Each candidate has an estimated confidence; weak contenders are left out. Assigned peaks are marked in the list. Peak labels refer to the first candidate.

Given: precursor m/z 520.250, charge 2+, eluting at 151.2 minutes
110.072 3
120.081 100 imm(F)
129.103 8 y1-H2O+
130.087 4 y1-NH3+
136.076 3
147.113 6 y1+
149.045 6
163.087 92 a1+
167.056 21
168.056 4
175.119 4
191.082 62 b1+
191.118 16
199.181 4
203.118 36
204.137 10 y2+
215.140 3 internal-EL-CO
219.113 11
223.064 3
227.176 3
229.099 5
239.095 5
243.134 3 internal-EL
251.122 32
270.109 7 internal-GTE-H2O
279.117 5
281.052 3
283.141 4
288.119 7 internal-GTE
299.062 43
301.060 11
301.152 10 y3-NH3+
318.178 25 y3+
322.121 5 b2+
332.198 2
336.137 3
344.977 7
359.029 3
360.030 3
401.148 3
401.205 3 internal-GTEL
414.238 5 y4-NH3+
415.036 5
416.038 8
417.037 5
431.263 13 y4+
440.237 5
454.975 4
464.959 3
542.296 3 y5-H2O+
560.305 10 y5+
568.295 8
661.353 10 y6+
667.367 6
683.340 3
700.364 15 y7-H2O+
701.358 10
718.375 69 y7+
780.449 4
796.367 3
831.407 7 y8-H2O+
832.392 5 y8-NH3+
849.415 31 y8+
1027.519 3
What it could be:
  (carb)-FMGTELNGK: 99%
Modified residues: carbamylation on the N-terminus
Matched intensity: 62%
Backbone bonds with an ion: 8 of 8
Protein match: D-3-phosphoglycerate dehydrogenase (PHGDH, O43175)
Position in protein: 138-146

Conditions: Biological source: Homo sapiens. Sample conditions: strain: HEK293T; material: cells; method: Q Exactive, data-dependent MS/MS. Proteolysis was carried out with trypsin. Fragmentation was done with HCD.